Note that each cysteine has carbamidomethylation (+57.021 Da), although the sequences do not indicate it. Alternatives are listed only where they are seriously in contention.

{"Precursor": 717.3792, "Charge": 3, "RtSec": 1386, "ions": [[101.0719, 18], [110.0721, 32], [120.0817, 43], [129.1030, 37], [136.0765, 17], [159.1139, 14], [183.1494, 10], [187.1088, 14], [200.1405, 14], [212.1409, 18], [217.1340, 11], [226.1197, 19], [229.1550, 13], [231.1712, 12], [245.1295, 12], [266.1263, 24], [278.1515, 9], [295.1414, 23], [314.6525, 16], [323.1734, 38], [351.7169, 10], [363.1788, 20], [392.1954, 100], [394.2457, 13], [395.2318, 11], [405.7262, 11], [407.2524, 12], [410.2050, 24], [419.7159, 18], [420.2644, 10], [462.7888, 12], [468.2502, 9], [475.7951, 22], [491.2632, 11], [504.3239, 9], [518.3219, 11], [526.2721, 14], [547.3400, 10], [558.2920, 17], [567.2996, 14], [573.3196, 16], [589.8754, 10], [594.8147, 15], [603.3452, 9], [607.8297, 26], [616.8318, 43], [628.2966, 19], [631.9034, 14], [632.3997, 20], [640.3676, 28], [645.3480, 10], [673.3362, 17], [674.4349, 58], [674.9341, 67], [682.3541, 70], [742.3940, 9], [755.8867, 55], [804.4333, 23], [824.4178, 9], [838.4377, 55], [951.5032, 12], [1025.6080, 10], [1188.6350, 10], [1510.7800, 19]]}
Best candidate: HQPHQPLPPTVMFPPQSVL 99%
Modifications: none
Chemical formula: C100H152N26O25S
Error: +0.7 ppm
Cleavages seen: 10 of 18
Source protein: Beta-casein (CSN2, P02666)
Position in protein: 160-178
Observed mass: 2149.116 Da
Termini: one end was not made by the enzyme
Assigned peaks:
m/z 682.3541: b12 2+
m/z 755.8867: b13 2+
m/z 838.4377: b7
m/z 616.8318: b11 2+
m/z 120.0817: imm F
m/z 323.1734: PPQ internal
m/z 110.0721: imm H
m/z 640.3676: y6
m/z 607.8297: b11-H2O 2+
m/z 266.1263: b2
m/z 410.2050: PPQS internal
m/z 363.1788: b3
m/z 226.1197: QP internal
m/z 628.2966: b5
m/z 1510.7800: b13
m/z 101.0719: imm Q
m/z 419.7159: b7 2+
m/z 673.3362: PPTVMF internal
m/z 558.2920: b10-H2O 2+
m/z 573.3196: PHQPL internal
m/z 314.6525: b5 2+
m/z 187.1088: SV internal
m/z 567.2996: b10 2+
m/z 159.1139: SV-CO internal
m/z 526.2721: PPTVM internal
m/z 231.1712: y2
m/z 245.1295: FP internal
m/z 217.1340: FP-CO internal
m/z 395.2318: PPTV internal
m/z 468.2502: b8 2+

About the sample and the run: Source species: Homo sapiens. The study assesses protamine isoforms and post-translational modifications in human sperm to find how they differ in infertile men with reduced sperm motility or low sperm count. Sperm from fertile normozoospermic men, infertile asthenozoospermic men and infertile oligoasthenoteratozoospermic men were analysed by top-down and bottom-up LC-MS. These bottom-up runs digest gel-isolated protamine bands with trypsin, chymotrypsin or elastase. Recorded for this sample: material: sperm; extract: acid-extracted protamines, gel bands of protamine 1 and 2. Cleavage enzyme: chymotrypsin. Mass spectrometer used: Orbitrap Fusion Lumos.